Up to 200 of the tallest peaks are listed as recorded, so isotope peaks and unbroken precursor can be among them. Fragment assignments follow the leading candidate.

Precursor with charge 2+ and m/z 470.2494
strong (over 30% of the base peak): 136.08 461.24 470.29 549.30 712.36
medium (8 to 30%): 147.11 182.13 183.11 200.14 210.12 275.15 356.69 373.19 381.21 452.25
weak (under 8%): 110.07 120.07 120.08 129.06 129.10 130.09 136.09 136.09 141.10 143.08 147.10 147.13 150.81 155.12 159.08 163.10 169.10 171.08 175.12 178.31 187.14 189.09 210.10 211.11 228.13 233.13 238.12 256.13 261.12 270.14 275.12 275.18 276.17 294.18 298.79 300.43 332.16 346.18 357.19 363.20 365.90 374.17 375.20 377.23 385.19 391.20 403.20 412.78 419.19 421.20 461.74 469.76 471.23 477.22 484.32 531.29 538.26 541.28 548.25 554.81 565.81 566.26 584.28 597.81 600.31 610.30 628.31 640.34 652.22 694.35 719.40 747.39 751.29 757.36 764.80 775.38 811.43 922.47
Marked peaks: 147.11 (y1+ +K); 294.18 (y2+ +F); 381.21 (y3+ +S); 452.25 (y4+ +A); 549.30 (y5+ +P); 275.15 (y5++); 712.36 (y6+ +Y); 356.69 (y6++); 811.43 (y7+ +V); 228.13 (b2+ +QV); 391.20 (b3+ +Y); 129.10 (y1-H2O+); 130.09 (y1-NH3+); 276.17 (y2-H2O+); 531.29 (y5-H2O+); 694.35 (y6-H2O+); 210.12 (b2-H2O+); 211.11 (b2-NH3+); 373.19 (b3-H2O+); 374.17 (b3-NH3+); 541.28 (b5-H2O+); 628.31 (b6-H2O+); 775.38 (b7-H2O+); 200.14 (a2+); 363.20 (a3+); 461.24 (precursor-H2O++); 141.10 (int. PA-CO); 159.08 (int. AS); 169.10 (int. PA); 233.13 (int. YP-CO); 238.12 (int. PAS-H2O); 256.13 (int. PAS); 261.12 (int. YP); 332.16 (int. YPA); 403.20 (int. PASF); 419.19 (int. YPAS); 120.08 (imm F); 136.08 (imm Y); 357.19 (y6++ isotope); 461.74 (precursor-H2O++ isotope)
First choice: QVYPASFK (prob. 99%)
PTMs: none
Error: -2.0 ppm
Matched intensity: 77%
Backbone bonds with an ion: 7 of 7
Stretches of unproven order: none

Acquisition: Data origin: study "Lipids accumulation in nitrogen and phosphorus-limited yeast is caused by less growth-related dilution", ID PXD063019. The study covers Yarrowia lipolytica and Rhodotorula toruloides. Sample conditions: strain: IFO0880; material: cells; method: label-free data-dependent acquisition, Orbitrap Fusion Lumos. The protease here was trypsin. Spectra were acquired by HCD fragmentation.